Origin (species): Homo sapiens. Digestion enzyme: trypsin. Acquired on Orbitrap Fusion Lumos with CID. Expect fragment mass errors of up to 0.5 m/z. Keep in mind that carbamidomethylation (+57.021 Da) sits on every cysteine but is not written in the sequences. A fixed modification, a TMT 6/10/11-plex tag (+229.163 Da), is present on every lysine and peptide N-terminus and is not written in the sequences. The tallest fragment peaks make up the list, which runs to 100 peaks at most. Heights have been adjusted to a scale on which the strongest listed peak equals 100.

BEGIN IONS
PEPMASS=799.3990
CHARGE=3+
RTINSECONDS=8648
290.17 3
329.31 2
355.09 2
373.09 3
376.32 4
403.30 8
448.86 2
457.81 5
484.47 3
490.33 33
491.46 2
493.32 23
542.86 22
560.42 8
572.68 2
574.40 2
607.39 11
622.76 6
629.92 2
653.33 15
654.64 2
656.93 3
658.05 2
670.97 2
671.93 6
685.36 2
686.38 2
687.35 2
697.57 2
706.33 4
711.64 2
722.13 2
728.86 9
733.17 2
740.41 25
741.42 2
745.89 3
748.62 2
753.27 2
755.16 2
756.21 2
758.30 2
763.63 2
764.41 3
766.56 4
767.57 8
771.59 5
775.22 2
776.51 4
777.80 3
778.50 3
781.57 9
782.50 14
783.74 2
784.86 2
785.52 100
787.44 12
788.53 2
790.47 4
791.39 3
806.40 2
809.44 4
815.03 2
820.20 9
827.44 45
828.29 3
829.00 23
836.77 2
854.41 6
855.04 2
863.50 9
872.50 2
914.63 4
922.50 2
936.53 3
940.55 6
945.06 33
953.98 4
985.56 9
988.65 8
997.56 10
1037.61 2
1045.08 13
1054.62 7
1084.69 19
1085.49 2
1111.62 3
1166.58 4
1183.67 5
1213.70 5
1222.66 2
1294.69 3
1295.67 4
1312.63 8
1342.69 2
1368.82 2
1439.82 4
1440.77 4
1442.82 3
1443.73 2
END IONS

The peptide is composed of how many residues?
20 residues.

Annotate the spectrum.
y2 290.17, b1 329.31, y3 403.30, y4 490.33, y4 isotope 491.46, b8 2+ 493.32, b9 2+ 542.86, b4 560.42, b10 2+ 607.39, y5 653.33, y11 2+ 656.93, b11 2+ 671.93, y12 2+ 706.33, b12 2+ 728.86, y6 740.41, y6 isotope 741.42, b13 2+ 785.52, y7-H2O 809.44, b14-H2O 2+ 820.20, y7 827.44, y7 isotope 828.29, b14 2+ 829.00, b15-H2O 2+ 863.50, b15 2+ 872.50, b7 914.63, y8 940.55, b16-H2O 2+ 945.06, b8 985.56, b17-H2O 2+ 988.65, b17 2+ 997.56, b18-H2O 2+ 1045.08, y9 1054.62, b9 1084.69, b19 2+ 1111.62, y10-NH3 1166.58, y10 1183.67, b10 1213.70, y11 1312.63, b11 1342.69

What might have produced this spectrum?
* VSGSPEQAVEENLSSYSLDR [almost certain]

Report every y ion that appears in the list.
y2, y3, y4, y5, y6, y7, y8, y9, y10, y11 and y12.

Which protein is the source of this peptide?
Transforming acidic coiled-coil-containing protein 3 (TACC3, Q9Y6A5), residues 174 to 193.

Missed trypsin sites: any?
It has none.